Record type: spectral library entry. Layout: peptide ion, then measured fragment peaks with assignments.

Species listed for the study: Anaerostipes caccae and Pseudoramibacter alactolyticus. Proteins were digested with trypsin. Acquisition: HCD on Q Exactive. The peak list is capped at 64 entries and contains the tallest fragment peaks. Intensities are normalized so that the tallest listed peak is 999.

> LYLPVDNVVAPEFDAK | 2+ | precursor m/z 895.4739
129.10  55 "y1-H2O"
136.08  455 "imm(Y)"
169.13  217 "internal PV-CO"
173.09  44
197.13  143 "internal PV"
201.09  170
211.14  54 "internal LP"
218.15  116 "y2"
227.10  54 "internal PE"
233.13  47
249.16  726 "a2"
261.12  55
277.15  807 "b2"
293.11  43
312.16  274 "internal PVD"
333.18  54 "y3"
346.14  81
364.15  334
374.21  48 "internal YLP"
381.18  56
390.16  63
390.24  46 "b3"
398.20  43
409.17  71
426.20  237 "internal PVDN"
449.24  50
477.23  108
480.25  189 "y4"
489.20  168 "internal PEFD"
497.27  134
503.25  49
508.24  73
525.27  271 "internal PVDNV"
527.22  46
539.28  47
560.24  76 "internal PEFDA"
600.30  45
607.31  69
624.34  81 "internal PVDNVV"
638.35  80
657.84  54
678.35  64
688.33  67 "y6-H2O"
695.37  142
700.86  215 "y13 2+"
706.34  999 "y6"
713.39  85
757.91  53
777.38  745 "y7"
876.45  745 "y8"
876.61  60
941.46  419
975.51  92 "y9"
976.50  65
1005.48  57
1054.54  80
1089.56  139 "y10"
1151.60  617
1204.58  374 "y11"
1205.60  158
1303.65  111 "y12"
1314.66  377
1400.70  710 "y13"
1513.78  61 "y14"
Match confidence: very high

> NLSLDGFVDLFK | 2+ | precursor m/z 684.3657
120.08  210 "imm(F)"
129.10  111 "y1-H2O"
130.09  79 "y1-NH3"
150.43  72
155.12  162
173.13  90 "internal LS-CO"
183.11  184 "internal LS-H2O"
187.05  71
200.14  999 "a2"
201.12  89 "internal LS"
211.11  101 "b2-NH3"
228.13  362 "b2"
268.56  70
294.18  112 "y2"
297.16  208 "b3-H2O"
312.17  91
321.12  69
342.40  79
359.03  94
407.26  115 "y3"
446.05  79
474.84  76
522.29  123 "y4"
732.07  79
825.45  163 "y7"
940.47  151 "y8"
1053.55  171 "y9"
1054.54  114
1140.58  291 "y10"
Match confidence: very high

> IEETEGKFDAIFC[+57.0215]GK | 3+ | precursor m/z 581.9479
120.08  173 "imm(F)"
129.10  999 "y1-H2O"
130.09  131 "y1-NH3"
136.08  125
143.12  253
147.11  221 "y1"
152.07  73
157.10  200
157.13  72
169.13  59
171.11  176
173.13  75
185.13  110
186.12  151 "y2-H2O"
187.14  282
193.10  63
197.13  84
201.12  556
204.13  125 "y2"
207.11  65
213.09  77
213.12  83
215.14  654 "a2"
229.12  159
230.15  67
231.10  92
240.13  133
243.13  346 "b2"
251.14  65
255.24  62
258.14  190
275.17  61
279.14  63
300.15  109 "internal DAI"
339.17  70
342.13  91
353.22  73
364.16  305 "y3"
486.79  63
504.24  68
511.17  68
511.23  302 "y4"
587.34  94
617.32  92
618.33  183
652.39  91
674.31  71
686.84  95 "y12 2+"
695.36  163 "y6"
730.42  91
731.42  110
742.35  102 "y13-H2O 2+"
751.36  100 "y13 2+"
759.45  76
807.37  105 "y14-NH3 2+"
810.39  110 "y7"
833.45  110
885.54  101
899.49  88
933.51  262
944.43  80
957.45  243 "y8"
989.46  127
1142.56  193 "y10"
Match confidence: very high

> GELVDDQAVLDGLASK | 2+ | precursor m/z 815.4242
120.08  97
129.10  112 "y1-H2O"
136.08  74
141.07  53
147.11  74 "y1"
152.07  39
159.08  110 "a2"
175.12  68
185.16  165 "internal LV-CO"
187.07  494 "b2"
197.13  47
201.12  53
213.16  96 "internal LV"
214.15  43
233.16  66
234.14  148 "y2"
242.15  57 "internal GLA"
261.16  51
272.16  119 "a3"
276.13  42
286.14  57 "internal LDG"
300.16  835 "b3"
300.19  47
305.18  229 "y3"
315.13  45 "internal DQA"
328.19  72 "internal LVD"
357.18  43 "internal DGLA"
359.12  66 "internal DDQ"
371.23  103 "a4"
389.22  118
399.23  104 "b4"
405.21  58
418.26  49 "y4"
430.16  136 "internal DDQA"
475.29  421 "y5"
512.20  38
529.23  128
590.32  265 "y6"
628.30  56
642.31  83
659.35  57
703.40  582 "y7"
802.47  366 "y8"
803.38  148
810.37  47 "b8-H2O"
828.38  58 "b8"
857.41  67
873.50  434 "y9"
927.45  47 "b9"
932.44  156
984.54  113 "y10-NH3"
1001.57  146 "y10"
1079.51  230
1093.47  38
1095.51  61
1116.59  270 "y11"
1192.61  100
1213.62  95
1214.60  82 "y12-NH3"
1231.62  999 "y12"
1320.65  56
1330.69  267 "y13"
1409.68  45
1443.76  61 "y14"
Match confidence: very high